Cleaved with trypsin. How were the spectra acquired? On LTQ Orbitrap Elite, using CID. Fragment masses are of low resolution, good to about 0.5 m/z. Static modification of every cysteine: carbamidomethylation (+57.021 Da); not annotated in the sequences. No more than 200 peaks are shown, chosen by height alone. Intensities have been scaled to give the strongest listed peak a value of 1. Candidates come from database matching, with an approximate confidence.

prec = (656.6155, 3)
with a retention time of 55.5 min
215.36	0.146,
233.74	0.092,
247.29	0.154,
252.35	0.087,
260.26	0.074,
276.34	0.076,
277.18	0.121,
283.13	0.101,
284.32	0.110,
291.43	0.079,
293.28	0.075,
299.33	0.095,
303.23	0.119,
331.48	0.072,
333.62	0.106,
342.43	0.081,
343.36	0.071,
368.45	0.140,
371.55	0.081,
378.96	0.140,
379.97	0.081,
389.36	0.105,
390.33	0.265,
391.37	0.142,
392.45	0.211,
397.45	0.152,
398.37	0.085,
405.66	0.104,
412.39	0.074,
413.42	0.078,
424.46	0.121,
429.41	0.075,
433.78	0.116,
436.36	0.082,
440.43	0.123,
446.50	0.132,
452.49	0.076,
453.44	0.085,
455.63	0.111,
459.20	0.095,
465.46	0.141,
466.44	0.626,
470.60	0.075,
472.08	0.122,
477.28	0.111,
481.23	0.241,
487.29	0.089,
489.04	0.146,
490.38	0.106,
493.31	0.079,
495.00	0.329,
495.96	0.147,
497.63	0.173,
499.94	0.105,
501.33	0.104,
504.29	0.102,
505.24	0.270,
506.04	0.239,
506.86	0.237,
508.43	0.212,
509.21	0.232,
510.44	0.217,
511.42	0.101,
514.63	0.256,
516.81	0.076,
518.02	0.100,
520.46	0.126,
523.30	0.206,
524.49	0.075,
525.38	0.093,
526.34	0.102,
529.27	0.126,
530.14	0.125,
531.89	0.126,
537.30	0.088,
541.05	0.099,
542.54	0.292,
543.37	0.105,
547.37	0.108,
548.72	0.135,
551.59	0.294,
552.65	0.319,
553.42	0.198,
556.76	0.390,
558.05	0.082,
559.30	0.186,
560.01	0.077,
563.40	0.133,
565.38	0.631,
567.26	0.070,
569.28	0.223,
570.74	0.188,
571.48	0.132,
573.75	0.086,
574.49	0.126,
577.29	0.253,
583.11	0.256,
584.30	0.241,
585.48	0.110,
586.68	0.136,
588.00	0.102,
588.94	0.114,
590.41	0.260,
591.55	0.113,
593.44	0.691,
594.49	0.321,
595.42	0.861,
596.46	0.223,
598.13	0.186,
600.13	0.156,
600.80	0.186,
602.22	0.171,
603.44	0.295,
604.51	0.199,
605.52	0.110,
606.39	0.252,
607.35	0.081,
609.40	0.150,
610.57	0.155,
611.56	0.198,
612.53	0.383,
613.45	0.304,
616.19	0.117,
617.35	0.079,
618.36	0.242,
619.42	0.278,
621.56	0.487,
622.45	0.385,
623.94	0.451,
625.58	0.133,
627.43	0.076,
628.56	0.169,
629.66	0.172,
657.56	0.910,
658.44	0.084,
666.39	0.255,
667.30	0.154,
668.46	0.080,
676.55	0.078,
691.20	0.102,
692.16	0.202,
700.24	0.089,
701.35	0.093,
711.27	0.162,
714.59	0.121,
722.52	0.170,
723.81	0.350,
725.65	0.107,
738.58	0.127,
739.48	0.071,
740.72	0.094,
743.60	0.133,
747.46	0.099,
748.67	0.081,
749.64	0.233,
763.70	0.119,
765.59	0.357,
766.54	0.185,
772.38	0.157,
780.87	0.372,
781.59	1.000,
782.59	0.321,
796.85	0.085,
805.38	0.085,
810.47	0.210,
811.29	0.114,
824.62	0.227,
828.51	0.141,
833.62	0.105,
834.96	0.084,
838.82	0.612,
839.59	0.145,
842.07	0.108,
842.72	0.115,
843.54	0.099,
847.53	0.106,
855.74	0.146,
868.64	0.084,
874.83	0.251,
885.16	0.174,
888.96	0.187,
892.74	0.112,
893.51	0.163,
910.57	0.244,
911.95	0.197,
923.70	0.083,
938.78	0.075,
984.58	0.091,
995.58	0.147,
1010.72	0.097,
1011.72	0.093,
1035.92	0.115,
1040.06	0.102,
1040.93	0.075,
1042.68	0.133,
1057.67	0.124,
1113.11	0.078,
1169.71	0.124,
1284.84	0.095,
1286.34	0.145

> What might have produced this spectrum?
EYDDLM(ox)KFEDAEYQR (0.99)

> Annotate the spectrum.
293.28 -> b2; 303.23 -> y2; 466.44 -> y3; 523.30 -> b4; 524.49 -> b4 M+1; 593.44 -> y9 2+; 595.42 -> y4; 596.46 -> y4 M+1; 666.39 -> y5; 723.81 -> y11 2+; 780.87 -> y12 2+; 781.59 -> y6; 782.59 -> y6 M+1; 833.62 -> b13 2+; 838.82 -> y13 2+; 910.57 -> y7; 1057.67 -> y8

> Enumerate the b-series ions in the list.
b2, b4 and b13.

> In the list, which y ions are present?
y2, y3, y4, y5, y6, y7, y8, y9, y11, y12 and y13.

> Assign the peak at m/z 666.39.
The peak at m/z 666.39 comes from y5, that is, the last 5 residues (AEYQR), charge 1+.